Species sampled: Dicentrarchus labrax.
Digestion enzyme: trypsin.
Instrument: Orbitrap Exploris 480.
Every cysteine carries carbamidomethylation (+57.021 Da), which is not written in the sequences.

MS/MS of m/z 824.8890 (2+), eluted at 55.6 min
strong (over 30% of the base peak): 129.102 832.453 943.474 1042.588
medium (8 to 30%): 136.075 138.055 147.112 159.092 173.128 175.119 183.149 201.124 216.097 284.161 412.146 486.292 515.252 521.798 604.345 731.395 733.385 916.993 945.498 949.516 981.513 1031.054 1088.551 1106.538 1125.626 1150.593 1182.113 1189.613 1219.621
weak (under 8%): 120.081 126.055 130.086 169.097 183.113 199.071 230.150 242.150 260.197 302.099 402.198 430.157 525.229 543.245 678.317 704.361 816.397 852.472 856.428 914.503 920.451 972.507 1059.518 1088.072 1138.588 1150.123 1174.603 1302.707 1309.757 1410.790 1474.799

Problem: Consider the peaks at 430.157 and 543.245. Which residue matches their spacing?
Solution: The distance between the peaks is 113.088, which fits the residue mass of leucine or isoleucine (L/I), 113.084.

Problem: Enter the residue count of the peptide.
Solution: 16 residues long.

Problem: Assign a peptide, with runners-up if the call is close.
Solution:
- GN(+0.98)EGALYPDGTSPELK [98%]

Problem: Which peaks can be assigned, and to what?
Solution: 943.474 is y9; 129.102 is y1-H2O; 1106.538 is y10; 486.292 is y4; 1219.621 is y11; 731.395 is y7; 136.075 is imm. Y; 147.112 is y1; 412.146 is b5-H2O; 242.150 is int(GAL); 430.157 is b5; 302.099 is b3; 130.086 is y1-NH3; 543.245 is b6; 525.229 is b6-H2O; 260.197 is y2